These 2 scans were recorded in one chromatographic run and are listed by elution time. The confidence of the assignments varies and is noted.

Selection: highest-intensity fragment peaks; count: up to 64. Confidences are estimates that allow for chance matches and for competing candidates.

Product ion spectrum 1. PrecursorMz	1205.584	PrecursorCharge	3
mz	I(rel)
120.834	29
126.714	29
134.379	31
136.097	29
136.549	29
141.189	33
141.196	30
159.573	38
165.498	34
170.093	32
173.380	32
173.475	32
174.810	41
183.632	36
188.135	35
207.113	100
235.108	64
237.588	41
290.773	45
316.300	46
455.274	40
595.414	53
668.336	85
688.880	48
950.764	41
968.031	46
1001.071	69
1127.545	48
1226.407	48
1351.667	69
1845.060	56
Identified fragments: nothing assigned
Best match: unassigned
Measured neutral mass: 3613.730 Da

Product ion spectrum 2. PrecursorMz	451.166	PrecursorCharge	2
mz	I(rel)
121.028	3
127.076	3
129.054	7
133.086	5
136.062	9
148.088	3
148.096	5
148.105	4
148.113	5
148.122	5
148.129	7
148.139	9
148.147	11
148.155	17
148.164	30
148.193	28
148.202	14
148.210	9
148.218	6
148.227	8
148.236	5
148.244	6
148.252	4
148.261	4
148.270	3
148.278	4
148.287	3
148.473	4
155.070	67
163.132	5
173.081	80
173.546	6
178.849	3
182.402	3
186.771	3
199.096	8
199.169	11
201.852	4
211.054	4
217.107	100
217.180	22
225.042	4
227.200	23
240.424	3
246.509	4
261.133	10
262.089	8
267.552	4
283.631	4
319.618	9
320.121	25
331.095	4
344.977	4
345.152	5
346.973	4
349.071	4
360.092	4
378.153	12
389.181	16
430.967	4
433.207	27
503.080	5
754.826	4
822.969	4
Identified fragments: nothing assigned
Best match: not identified
Measured neutral mass: 900.317 Da

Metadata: Protein digestion was performed with trypsin. Instrument of acquisition: Orbitrap Fusion.